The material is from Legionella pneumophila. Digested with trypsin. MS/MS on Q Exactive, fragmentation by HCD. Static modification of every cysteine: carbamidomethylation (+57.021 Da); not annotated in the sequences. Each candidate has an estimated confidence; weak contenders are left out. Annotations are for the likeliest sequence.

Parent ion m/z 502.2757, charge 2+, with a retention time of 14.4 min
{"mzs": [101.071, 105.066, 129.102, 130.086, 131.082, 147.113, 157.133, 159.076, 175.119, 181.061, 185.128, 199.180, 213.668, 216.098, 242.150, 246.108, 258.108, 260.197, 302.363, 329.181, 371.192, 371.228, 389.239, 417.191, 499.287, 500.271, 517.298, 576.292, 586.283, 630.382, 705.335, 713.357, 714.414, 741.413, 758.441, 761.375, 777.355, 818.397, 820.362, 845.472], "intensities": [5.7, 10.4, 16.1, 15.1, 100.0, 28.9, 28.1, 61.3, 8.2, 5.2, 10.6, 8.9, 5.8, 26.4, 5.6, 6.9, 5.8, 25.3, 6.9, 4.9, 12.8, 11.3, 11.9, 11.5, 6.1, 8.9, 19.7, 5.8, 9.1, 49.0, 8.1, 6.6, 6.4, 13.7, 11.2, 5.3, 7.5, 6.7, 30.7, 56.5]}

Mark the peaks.
101.071: Imm-Q
129.102: y1-H2O
130.086: y1-NH3
131.082: a2
147.113: y1
159.076: b2
216.098: internal SQ
242.150: internal QL
246.108: b3
258.108: internal QE
260.197: y2
329.181: internal SQL
371.192: internal LQE
371.228: y3-H2O
389.239: y3
499.287: y4-H2O
500.271: y4-NH3
517.298: y4
630.382: y5
741.413: y6-NH3
758.441: y6
845.472: y7

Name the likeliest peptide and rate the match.
SASQLQEIK
Match confidence: 0.99
Next best: none

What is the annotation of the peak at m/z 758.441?
The m/z 758.441 peak is y6, meaning the last 6 residues (QLQEIK), charge 1+.